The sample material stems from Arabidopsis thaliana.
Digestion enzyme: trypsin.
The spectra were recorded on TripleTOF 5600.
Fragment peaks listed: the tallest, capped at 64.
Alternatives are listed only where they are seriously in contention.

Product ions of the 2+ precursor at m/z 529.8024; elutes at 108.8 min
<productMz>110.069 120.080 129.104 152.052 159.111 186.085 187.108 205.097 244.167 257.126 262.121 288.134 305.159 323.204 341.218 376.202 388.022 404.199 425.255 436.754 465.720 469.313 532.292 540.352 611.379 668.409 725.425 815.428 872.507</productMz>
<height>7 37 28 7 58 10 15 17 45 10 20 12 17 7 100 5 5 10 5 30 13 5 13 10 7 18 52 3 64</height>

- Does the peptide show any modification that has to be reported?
  Modifications to report: none.

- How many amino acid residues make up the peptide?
  The peptide is 11 residues long.

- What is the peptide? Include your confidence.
  SVFGGAAKPPK (0.99)

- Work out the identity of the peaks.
  341.218 (y3) | 872.507 (y9) | 159.111 (a2) | 725.425 (y8) | 244.167 (y2) | 120.080 (immonium F) | 436.754 (y9++) | 129.104 (y1-H2O) | 668.409 (y7) | 205.097 (internal-FG) | 187.108 (b2) | 257.126 (internal-GGAA) | 540.352 (y5) | 611.379 (y6) | 469.313 (y4) | 815.428 (b9)

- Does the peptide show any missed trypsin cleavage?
  It has none.

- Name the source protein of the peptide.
  Phosphoribulokinase, chloroplastic (At1g32060, P25697), residues 72 to 82.

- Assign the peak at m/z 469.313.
  m/z 469.313: y4, the last 4 residues (KPPK), charge 1+.